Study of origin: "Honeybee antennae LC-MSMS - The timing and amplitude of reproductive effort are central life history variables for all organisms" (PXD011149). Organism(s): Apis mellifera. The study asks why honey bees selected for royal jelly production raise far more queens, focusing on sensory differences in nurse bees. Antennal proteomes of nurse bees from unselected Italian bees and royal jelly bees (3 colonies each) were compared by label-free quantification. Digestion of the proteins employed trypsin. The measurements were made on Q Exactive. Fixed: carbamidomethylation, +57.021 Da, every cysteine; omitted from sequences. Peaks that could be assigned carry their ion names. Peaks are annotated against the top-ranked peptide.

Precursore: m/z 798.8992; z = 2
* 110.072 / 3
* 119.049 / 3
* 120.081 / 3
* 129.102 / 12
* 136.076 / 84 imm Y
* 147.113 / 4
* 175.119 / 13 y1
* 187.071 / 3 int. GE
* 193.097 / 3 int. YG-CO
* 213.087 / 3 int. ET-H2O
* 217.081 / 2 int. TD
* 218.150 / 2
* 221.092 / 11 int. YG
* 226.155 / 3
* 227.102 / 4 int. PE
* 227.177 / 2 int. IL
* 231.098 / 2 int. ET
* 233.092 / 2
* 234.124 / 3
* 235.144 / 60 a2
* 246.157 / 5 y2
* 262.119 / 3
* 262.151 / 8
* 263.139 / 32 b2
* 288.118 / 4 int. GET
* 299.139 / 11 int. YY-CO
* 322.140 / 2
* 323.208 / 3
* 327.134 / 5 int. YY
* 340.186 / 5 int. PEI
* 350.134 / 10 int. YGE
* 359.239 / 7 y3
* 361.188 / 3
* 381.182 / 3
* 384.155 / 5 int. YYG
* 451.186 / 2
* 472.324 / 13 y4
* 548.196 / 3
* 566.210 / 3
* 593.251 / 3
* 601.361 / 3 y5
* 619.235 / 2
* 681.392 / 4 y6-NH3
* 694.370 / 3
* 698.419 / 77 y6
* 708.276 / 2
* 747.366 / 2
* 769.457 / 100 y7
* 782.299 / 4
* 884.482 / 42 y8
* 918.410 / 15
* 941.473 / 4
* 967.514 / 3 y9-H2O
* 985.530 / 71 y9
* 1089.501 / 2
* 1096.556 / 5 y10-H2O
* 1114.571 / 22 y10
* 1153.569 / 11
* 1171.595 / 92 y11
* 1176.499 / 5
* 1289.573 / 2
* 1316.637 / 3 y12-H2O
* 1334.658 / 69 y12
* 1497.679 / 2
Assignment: VYYGETDAPEILAR - 99%
Molecular formula: C72H109N17O24; Calculated mass: 1595.7831 Da; Precursor mass error: +0.4 ppm; Explained intensity: 87%; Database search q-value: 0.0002; Protein match: LOW QUALITY PROTEIN: nidogen-2 (LOC408797, A0A7M7L2C4); Protein positions: 207-220; Protein's organism: Apis mellifera; Measured neutral mass: 1595.784 Da; Residues whose order the peaks leave open: V1-Y2